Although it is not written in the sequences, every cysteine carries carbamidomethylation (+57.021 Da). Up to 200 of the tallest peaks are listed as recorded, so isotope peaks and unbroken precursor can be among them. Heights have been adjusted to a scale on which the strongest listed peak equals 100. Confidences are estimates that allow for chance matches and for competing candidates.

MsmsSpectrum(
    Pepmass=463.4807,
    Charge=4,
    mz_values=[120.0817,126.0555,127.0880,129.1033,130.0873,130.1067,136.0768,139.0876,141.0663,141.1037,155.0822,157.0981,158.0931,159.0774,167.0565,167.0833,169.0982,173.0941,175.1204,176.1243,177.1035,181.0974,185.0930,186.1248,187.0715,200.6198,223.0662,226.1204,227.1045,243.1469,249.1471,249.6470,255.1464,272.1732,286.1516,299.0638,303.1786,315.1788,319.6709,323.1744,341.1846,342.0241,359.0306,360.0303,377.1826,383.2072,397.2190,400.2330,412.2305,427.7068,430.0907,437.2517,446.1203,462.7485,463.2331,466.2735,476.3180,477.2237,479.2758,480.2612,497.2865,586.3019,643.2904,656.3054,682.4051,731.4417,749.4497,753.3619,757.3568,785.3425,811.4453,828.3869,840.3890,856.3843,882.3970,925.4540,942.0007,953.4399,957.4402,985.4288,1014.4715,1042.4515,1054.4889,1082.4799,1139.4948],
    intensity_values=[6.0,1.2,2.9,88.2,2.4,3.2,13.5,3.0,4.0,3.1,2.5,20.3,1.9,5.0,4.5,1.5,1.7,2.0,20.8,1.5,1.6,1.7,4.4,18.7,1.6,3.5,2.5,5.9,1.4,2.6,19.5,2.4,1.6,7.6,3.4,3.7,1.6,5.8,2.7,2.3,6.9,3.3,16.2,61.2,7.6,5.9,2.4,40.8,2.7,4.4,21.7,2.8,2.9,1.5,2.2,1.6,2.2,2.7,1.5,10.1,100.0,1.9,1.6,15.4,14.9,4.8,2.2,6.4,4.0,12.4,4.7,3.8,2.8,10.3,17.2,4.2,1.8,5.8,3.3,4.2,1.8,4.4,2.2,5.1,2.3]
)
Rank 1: SPGTRPEDEAEGKPPQR [secure, 99%]
Modified residues: none
Theoretical neutral mass: 1849.8919 Da
Intensity explained: 38%
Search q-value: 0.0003
Source protein: Sodium- and chloride-dependent taurine transporter (SLC6A6, P31641)
Protein's organism: Homo sapiens
Neutral mass: 1849.894 Da
Matched peaks: y4 (497.29) | y3 (400.23) | y1 (175.12) | a2 (157.10) | y4++ (249.15) | y6 (682.41) | y4-NH3 (480.26) | y3-NH3 (383.21) | int. GTR (315.18) | y7 (811.45) | b2 (185.09) | y3++ (200.62) | y2-NH3 (286.15) | b8 (840.39) | int. PGTR (412.23) | y4++ isotope (249.65) | y7-H2O++ (397.22) | int. PPQ (323.17) | y1-NH3 (158.09) | y2 (303.18) | y1 isotope (176.12) | b2-H2O (167.08) | y4-H2O (479.28)

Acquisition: Organism: Homo sapiens. Proximity-labelling proteomics to find proteins interacting with the Kv1.3 potassium channel in Jurkat T cells. TurboID was fused to the N or C terminus of Kv1.3, or to a C-terminal fusion lacking the PDZ-binding motif, and stably expressed. Biotinylated proteins (streptavidin pull-down) and whole-cell proteomes were compared with untransduced control cells (n=3 per group). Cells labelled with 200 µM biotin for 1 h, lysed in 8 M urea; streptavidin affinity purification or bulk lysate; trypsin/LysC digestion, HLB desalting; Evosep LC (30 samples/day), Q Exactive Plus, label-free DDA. Sample conditions: strain: Jurkat clone E6-1; material: cells; medium: RPMI-1640 with 10% FBS. Proteins were digested with trypsin. Charge deconvolution was applied to those fragments whose charge was readable.